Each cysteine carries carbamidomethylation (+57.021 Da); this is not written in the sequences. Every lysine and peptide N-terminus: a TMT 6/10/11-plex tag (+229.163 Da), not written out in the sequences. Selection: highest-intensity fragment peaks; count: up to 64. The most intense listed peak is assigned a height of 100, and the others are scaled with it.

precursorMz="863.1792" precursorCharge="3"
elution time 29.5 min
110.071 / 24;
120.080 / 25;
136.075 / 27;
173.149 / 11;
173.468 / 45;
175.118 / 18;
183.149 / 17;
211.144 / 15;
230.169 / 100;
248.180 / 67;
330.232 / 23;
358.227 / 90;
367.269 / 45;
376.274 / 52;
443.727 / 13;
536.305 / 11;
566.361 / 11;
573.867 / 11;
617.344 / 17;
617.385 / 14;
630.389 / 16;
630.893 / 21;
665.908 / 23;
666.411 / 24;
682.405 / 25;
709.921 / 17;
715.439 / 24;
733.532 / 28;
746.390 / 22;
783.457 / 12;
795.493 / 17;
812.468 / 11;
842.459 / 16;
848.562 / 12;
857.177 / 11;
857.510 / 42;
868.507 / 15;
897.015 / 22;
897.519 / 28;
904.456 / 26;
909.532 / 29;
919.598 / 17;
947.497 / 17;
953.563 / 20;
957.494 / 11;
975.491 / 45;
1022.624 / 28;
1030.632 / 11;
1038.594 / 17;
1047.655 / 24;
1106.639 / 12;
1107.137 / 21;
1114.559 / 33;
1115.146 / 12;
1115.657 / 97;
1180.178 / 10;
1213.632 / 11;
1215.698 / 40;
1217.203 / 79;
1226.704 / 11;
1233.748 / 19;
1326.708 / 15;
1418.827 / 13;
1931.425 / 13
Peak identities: 376.27 -> y1+; 733.53 -> y2+; 367.27 -> y2++; 848.56 -> y3+; 919.60 -> y4+; 1047.66 -> y5+; 573.87 -> y6++; 1233.75 -> y7+; 617.39 -> y7++; 1418.83 -> y9+; 709.92 -> y9++; 783.46 -> y10++; 868.51 -> y12++; 897.02 -> y13++; 953.56 -> y14++; 1115.66 -> y18++; 358.23 -> b1+; 682.41 -> b5+; 795.49 -> b6+; 909.53 -> b8+; 1022.62 -> b9+; 1226.70 -> b11+; 1106.64 -> b18++; 1030.63 -> y5-NH3+; 1107.14 -> y18-NH3++; 330.23 -> a1+; 857.18 -> precursor-H2O+++; 857.51 -> precursor-NH3+++; 120.08 -> imm. F; 230.17 -> cleaved tag; 897.52 -> y13++ iso1
Suggested sequence: QPGGLLGGLFGQSVQADKK
Confidence in the match: 0.99
Molecular formula: C108[13C]12H198N27[15N]3O32
Monoisotopic mass: 2586.5102 Da
Precursor error: +2.1 ppm
Backbone bonds with an ion: 15 of 18
Stretches of unproven order: P2-L5

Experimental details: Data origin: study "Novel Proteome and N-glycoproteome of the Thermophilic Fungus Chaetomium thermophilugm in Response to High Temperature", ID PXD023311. Sample origin: Thermochaetoides thermophila. Recorded for this sample: strain: CGMCC 3.17990; material: mycelium; medium: CCM medium; time: 3 days growth; temperature: 30, 50 and 55 °C mixed in one TMT set; fraction: 8. Digested with trypsin. These are HCD spectra acquired on Q Exactive Plus.